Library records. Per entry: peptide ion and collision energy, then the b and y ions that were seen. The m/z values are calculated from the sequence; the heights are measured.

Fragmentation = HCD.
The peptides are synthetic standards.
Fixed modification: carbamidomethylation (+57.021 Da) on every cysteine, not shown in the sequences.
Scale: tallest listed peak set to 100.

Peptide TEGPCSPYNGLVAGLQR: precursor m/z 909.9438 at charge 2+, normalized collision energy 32
175.119 8 y1
231.098 4 b2
288.119 4 b3
303.178 5 y2
416.262 1 y3
473.283 15 y4
544.320 26 y5
594.330 4 y11^2+
632.234 1 b6
637.846 1 y12^2+
643.389 15 y6
756.473 5 y7
766.388 11 y14^2+
794.899 9 y15^2+
813.494 22 y8
927.537 15 y9
1090.600 9 y10
1187.653 100 y11
1274.685 30 y12
1346.604 1 b13
1434.716 7 y13
1531.769 3 y14
1588.790 5 y15

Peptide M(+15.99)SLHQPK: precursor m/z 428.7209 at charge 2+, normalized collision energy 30
147.113 31 y1
235.075 25 b2
244.166 96 y2
311.687 17 y5^2+
348.159 26 b3
355.203 71 y6^2+
372.224 20 y3
509.283 100 y4
613.276 21 b5
622.367 52 y5
709.399 32 y6

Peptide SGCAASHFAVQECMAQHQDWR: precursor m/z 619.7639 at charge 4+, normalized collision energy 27
145.061 19 b2
175.119 6 y1
305.091 22 b3
336.132 6 b7^2+
361.198 58 y2
376.129 5 b4
409.666 2 b8^2+
435.204 3 y6^2+
445.185 6 b9^2+
447.166 2 b5
470.723 5 y7^2+
476.225 5 y3
494.719 2 b10^2+
496.875 2 y11^3+
529.898 1 y12^3+
536.243 3 y8^2+
558.748 2 b11^2+
604.284 8 y4
616.258 14 y9^2+
648.286 12 y15^3+
671.257 2 b7
677.297 16 y16^3+
680.780 25 y10^2+
700.976 48 y17^3+
724.655 100 y18^3+
741.343 12 y5
744.809 28 y11^2+
777.998 55 y19^3+
794.343 19 y12^2+
797.005 30 y20^3+
829.862 14 y13^2+
869.401 7 y6
889.362 19 b9
903.396 18 y14^2+
940.438 3 y7
971.925 3 y15^2+
988.431 11 b10
1015.441 6 y16^2+
1071.479 2 y8

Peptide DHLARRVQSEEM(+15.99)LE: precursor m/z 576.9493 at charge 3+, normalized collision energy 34
148.060 36 y1
253.093 7 b2
261.145 12 y2
366.177 2 b3
375.212 1 b6^2+
408.180 1 y3
424.746 1 b7^2+
488.775 2 b8^2+
532.291 1 b9^2+
593.315 1 b5
596.813 19 b10^2+
661.334 100 b11^2+
734.852 47 b12^2+
791.394 5 b13^2+

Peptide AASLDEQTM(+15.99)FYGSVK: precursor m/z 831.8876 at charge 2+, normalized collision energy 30
143.081 41 b2
147.113 32 y1
230.114 100 b3
246.181 19 y2
333.213 20 y3
343.198 4 b4
390.235 85 y4
458.225 22 b5
538.758 3 y9^2+
553.298 47 y5
587.267 11 b6
700.366 53 y6
847.402 39 y7
948.450 87 y8
1076.508 45 y9
1205.551 38 y10
1320.578 74 y11
1433.662 9 y12
1520.694 9 y13

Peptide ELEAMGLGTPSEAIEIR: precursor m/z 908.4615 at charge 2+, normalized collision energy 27
175.119 10 y1
243.134 9 b2
288.203 10 y2
372.177 11 b3
417.246 11 y3
443.214 15 b4
530.330 4 y4
574.254 7 b5
601.367 5 y5
621.838 3 y12^2+
631.276 17 b6
687.358 3 y13^2+
801.381 5 b8
902.429 12 b9
914.494 89 y8
1015.542 25 y9
1072.563 100 y10
1185.647 18 y11
1242.669 73 y12
1373.709 19 y13
1444.746 12 y14
1573.789 4 y15

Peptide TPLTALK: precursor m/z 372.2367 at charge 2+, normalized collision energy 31
147.113 22 y1
199.108 10 b2
260.197 11 y2
312.192 8 b3
321.713 100 y6^2+
331.234 10 y3
413.239 1 b4
432.282 38 y4
484.277 2 b5
545.366 44 y5
642.419 27 y6